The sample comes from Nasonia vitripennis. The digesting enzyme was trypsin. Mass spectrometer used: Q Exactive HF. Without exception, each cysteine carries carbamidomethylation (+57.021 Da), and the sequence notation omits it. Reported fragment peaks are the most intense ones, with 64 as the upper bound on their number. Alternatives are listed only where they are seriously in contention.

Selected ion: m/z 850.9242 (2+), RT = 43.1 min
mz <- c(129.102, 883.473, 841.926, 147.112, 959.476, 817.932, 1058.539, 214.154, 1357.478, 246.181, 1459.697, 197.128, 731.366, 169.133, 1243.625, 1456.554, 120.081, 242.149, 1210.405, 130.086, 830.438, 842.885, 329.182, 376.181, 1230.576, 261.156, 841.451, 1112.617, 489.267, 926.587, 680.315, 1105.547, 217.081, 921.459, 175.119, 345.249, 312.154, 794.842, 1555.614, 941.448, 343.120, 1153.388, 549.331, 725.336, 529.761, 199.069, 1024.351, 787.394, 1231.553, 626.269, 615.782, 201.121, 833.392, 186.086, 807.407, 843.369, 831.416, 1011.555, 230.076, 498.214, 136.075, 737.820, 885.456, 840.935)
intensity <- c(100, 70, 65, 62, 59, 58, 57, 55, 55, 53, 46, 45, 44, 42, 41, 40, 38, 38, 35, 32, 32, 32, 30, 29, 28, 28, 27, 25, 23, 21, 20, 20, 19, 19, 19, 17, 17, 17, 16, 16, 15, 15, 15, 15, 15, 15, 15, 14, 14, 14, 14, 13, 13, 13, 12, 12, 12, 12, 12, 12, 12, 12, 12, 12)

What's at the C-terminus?
K, that is, lysine.

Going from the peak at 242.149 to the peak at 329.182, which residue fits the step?
It works out to 87.033, which fits serine (S) (residue mass 87.032).

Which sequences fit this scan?
QLSEGQVEVNQLDNK (near certain)

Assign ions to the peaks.
147.11 = y1+ +K, 261.16 = y2+ +N, 376.18 = y3+ +D, 489.27 = y4+ +L, 731.37 = y6+ +NQ, 830.44 = y7+ +V, 959.48 = y8+ +E, 1058.54 = y9+ +V, 1243.63 = y11+ +GQ, 1459.70 = y13+ +SE, 242.15 = b2+ +QL, 329.18 = b3+ +S, 129.10 = y1-H2O+, 130.09 = y1-NH3+, 312.15 = b3-NH3+, 498.21 = b5-NH3+, 626.27 = b6-NH3+, 214.15 = a2+, 841.93 = precursor-H2O++

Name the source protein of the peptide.
SEC7 domain-containing protein (A0A7M7Q0T6), residues 373 to 387; it is shared, with other genes numbering 1.

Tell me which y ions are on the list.
y1, y2, y3, y4, y6, y7, y8, y9, y11 and y13.

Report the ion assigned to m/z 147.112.
The ion y1+ accounts for m/z 147.112: the last residue (K), charge 1+.

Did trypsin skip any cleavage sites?
No missed cleavages.